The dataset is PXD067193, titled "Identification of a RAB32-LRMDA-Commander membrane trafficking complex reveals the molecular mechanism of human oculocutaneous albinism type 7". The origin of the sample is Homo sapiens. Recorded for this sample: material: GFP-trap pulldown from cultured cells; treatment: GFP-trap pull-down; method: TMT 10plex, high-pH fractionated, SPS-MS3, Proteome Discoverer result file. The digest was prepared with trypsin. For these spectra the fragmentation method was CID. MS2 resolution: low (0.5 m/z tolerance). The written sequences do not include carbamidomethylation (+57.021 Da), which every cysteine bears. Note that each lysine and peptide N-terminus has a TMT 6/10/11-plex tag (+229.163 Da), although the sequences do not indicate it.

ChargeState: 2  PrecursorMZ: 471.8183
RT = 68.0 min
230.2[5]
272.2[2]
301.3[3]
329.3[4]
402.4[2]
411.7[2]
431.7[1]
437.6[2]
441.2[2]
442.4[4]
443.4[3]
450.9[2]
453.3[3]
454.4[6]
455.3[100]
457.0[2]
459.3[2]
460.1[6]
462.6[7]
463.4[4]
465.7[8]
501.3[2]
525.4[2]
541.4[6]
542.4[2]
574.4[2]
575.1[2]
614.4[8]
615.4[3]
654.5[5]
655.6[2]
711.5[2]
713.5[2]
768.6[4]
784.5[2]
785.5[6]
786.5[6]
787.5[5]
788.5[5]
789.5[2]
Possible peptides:
1. VLVLGGR [99%]
Mods: only the fixed ones
Chemical formula: C40[13C]4H80N11[15N]O10
Calculated monoisotopic mass: 941.6225 Da
Precursor mass error: -0.5 ppm
From protein: tRNA wybutosine-synthesizing protein 4 (LCMT2, O60294)
Residues: 430-436
Taxon: Homo sapiens
Observed mass: 941.622 Da
Residues whose order the peaks leave open: none
Interpreted peaks:
301.3	a1
329.3	b1
442.4	b2
501.3	y5
541.4	b3
542.4	b3 13C
614.4	y6
615.4	y6 13C
654.5	b4
655.6	b4 13C
711.5	b5
768.6	b6